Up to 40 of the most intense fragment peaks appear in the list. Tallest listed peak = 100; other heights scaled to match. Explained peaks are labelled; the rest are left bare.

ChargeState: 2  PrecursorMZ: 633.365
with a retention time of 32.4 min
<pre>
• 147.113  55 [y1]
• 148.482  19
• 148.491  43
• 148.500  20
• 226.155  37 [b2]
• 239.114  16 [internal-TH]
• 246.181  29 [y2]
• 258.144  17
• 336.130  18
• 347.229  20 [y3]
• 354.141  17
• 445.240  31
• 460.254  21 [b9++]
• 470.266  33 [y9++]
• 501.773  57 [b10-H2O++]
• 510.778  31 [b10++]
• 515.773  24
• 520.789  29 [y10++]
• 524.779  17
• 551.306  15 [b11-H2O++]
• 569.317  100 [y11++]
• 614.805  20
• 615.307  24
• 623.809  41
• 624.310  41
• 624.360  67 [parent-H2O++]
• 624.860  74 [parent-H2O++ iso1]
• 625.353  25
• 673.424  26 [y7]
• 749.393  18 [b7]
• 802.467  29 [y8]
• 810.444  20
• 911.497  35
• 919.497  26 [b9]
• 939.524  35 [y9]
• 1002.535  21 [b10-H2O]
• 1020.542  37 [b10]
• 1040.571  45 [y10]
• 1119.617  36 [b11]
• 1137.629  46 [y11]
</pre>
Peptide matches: {"KPTHEGVVATVK": "99%"}
PTMs: none
Elemental formula: C56H96N16O17
Share of listed intensity explained: 69%
Backbone bonds with an ion: 9 of 11
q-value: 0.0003
Residues the ladder does not order: G6-V7, V8-A9

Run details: Origin (species): Mus musculus. The sample: strain: TSGFP trophoblast stem cell line; material: trophoblast stem cells; genotype: Tbl1x-3xFlag overexpression; treatment: PD0325901; dose: 3 µM; extract: anti-FLAG co-immunoprecipitation of nuclear extract, on-bead digest; method: Orbitrap Fusion Lumos. The proteins had been digested by trypsin. Fragmentation mode: HCD.